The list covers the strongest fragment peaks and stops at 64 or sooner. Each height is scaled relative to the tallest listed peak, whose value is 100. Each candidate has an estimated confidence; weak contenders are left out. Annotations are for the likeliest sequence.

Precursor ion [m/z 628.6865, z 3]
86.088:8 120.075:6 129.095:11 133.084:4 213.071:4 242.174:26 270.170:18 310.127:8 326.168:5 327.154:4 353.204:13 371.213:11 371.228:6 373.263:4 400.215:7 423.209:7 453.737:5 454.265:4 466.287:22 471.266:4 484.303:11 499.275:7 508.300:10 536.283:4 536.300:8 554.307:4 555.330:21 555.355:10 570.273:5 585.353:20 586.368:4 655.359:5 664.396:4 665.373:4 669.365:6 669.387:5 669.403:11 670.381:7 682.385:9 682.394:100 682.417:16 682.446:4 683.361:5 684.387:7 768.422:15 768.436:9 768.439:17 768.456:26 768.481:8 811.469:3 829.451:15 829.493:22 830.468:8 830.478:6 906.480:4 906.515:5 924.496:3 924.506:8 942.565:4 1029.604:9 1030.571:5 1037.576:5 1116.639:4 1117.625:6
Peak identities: int PDL at 326.17 | b3 at 371.23 | b5 at 555.36 | y5 at 585.35 | y6-H2O at 664.40 | y12++ at 665.37 | b6 at 669.39 | y6 at 682.42 | b7 at 768.46 | y7-H2O at 811.47 | y7 at 829.49 | b9-H2O at 924.51 | y8 at 942.57 | y9 at 1029.60 | y10 at 1116.64
Candidate: [Carbamidomethyl]-VITLANVSSLFPPDLIK (0.70) or none of these (0.30)
Neutral mass: 1883.038 Da

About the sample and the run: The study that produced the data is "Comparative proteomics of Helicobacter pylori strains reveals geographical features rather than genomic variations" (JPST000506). Sample details: organism: Helicobacter pylori. The protein sample was treated with trypsin for digestion.